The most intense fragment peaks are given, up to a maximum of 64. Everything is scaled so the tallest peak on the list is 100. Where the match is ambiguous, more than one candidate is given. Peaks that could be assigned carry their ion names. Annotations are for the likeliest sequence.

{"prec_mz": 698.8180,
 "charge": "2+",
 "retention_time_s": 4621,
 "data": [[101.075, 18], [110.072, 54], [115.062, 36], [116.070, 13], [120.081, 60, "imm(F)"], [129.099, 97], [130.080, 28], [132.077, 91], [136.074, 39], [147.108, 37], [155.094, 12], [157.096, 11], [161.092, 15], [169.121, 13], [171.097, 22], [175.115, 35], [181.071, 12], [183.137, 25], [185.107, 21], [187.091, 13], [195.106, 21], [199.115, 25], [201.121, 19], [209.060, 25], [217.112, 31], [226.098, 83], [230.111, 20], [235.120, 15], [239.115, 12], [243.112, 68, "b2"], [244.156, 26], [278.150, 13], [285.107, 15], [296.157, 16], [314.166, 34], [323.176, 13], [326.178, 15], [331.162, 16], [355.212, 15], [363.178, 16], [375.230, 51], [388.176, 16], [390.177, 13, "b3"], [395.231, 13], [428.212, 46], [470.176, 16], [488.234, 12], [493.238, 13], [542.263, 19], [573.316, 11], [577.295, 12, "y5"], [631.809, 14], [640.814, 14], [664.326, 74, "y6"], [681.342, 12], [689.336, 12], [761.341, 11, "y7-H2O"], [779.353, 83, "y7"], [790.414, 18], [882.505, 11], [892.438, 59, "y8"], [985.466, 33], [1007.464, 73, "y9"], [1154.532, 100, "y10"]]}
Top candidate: NQFDIDSSDLSR
Probability correct: 99%
Mods: none; Formula: C57H89N17O24; Precursor mass error: -3.7 ppm; Share of listed intensity explained: 29%; Backbone bonds with an ion: 6 of 11; Neutral mass: 1395.621 Da; Order taken from the database: N1-Q2, S8-R12

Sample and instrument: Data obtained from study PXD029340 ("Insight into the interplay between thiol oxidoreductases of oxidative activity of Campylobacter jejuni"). The sample originates from Campylobacter jejuni subsp. jejuni 81116. Recorded for this sample: strain: 81116; genome: CP000814; material: cells; extract: periplasmic proteins (osmotic shock, TCA precipitation); medium: BHI with 5% fetal bovine serum; time: 16-18 h; setting: microaerobic, 37 °C. Digestion of the proteins employed trypsin. Measured on Q Exactive.